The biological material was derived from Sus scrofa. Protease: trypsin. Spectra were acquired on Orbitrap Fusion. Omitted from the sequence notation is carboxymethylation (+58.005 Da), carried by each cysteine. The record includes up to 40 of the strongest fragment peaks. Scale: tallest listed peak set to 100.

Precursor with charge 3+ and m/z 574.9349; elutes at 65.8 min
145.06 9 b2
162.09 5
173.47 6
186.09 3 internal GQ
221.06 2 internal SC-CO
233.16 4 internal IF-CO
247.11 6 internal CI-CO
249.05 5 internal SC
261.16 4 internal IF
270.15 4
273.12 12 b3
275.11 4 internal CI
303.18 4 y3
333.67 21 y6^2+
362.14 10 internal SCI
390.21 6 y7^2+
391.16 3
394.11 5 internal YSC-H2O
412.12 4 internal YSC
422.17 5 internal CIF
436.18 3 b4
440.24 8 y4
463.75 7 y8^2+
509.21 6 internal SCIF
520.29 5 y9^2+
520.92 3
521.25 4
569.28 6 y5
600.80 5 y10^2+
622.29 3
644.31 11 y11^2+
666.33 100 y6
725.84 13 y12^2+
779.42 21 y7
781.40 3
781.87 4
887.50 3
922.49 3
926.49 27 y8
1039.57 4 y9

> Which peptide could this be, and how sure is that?
SGQYSCIFLPEHAGR
Match confidence: 0.99

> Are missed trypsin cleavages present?
No missed sites.

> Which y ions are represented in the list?
y3, y4, y5, y6, y7, y8, y9, y10, y11 and y12.

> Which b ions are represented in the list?
b2, b3 and b4.